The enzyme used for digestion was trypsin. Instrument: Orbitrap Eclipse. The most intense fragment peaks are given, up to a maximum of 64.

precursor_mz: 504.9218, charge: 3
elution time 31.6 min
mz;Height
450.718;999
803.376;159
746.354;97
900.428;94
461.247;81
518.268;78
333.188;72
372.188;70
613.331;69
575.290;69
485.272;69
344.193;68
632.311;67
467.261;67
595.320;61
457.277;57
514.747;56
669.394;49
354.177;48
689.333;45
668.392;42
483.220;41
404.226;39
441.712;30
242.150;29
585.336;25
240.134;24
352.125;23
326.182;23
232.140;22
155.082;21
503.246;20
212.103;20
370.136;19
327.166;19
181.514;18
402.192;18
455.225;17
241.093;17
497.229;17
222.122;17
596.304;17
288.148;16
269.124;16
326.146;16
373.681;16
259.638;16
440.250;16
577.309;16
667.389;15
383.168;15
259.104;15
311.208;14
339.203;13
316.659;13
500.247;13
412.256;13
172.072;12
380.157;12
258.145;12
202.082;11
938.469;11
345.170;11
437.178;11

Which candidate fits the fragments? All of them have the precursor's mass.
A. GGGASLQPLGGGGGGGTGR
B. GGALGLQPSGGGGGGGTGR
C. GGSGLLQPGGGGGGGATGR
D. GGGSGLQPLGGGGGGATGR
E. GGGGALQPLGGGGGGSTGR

C, GGSGLLQPGGGGGGGATGR. b and y ions matched: 3 for A, 2 for B, 25 for C, 17 for D and 3 for E.

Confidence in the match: 0.99
Peak identities:
155.08 PG internal
172.07 GGG internal
202.08 b3
212.10 PGG internal
222.12 y5-H2O++
232.14 y2
240.13 SGL-H2O internal
241.09 b4-H2O
242.15 LQ internal
258.15 SGL internal
259.10 b4
259.64 y6++
269.12 PGGG internal
288.15 y7++
316.66 y8++
326.15 PGGGG internal
333.19 y3
339.20 LQP internal
344.19 a5
345.17 y9++
354.18 b5-H2O
372.19 b5
373.68 y10++
383.17 PGGGGG internal
402.19 y11++
404.23 y4
412.26 GLLQ internal
441.71 y12-H2O++
450.72 y12++
457.28 a6
461.25 y5
467.26 b6-H2O
485.27 b6
514.75 y13++
518.27 y6
575.29 y7
585.34 a7
595.32 b7-H2O
596.30 b7-NH3
613.33 b7
632.31 y8
689.33 y9
746.35 y10
803.38 y11
900.43 y12
938.47 b12